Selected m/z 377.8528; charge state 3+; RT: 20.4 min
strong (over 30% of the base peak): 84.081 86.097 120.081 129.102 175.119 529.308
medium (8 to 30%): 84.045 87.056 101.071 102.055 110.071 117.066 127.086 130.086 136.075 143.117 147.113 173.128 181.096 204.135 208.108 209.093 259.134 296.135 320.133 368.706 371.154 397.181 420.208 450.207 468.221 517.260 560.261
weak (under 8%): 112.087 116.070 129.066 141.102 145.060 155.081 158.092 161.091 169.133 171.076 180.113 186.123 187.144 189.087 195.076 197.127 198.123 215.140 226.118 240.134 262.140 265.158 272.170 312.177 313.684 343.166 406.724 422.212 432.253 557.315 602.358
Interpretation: (+57.02)-THTAFPGTDK
Conf.: 50%
Other contenders: TH(+57.02)TAFPGTDK (25%); another sequence or form (25%)
Precursor neutral mass: 1130.537 Da
Peak labels for the leading candidate: 147.113 -> y(1), 262.140 -> y(2), 420.208 -> y(4), 517.260 -> y(5), 259.134 -> y(5)++, 296.135 -> b(2), 397.181 -> b(3), 468.221 -> b(4), 129.102 -> y(1)-H2O, 130.086 -> y(1)-NH3, 450.207 -> b(4)-H2O, 371.154 -> internal PGTD, 84.081 -> imm. K-NH3, 110.071 -> imm. H, 120.081 -> imm. F

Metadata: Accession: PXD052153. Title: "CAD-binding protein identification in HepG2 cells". Sample from Homo sapiens. Conditions of this sample: strain: HepG2; material: cell lysate; genotype: stable expression of FLAG-tagged CAD; treatment: pull-down with bait FLAG-CAD; extract: anti-FLAG M2 affinity purification, on-bead tryptic digest. Enzyme used for proteolysis: trypsin. The peptide ions were fragmented by HCD; the mass spectrometer was Q Exactive.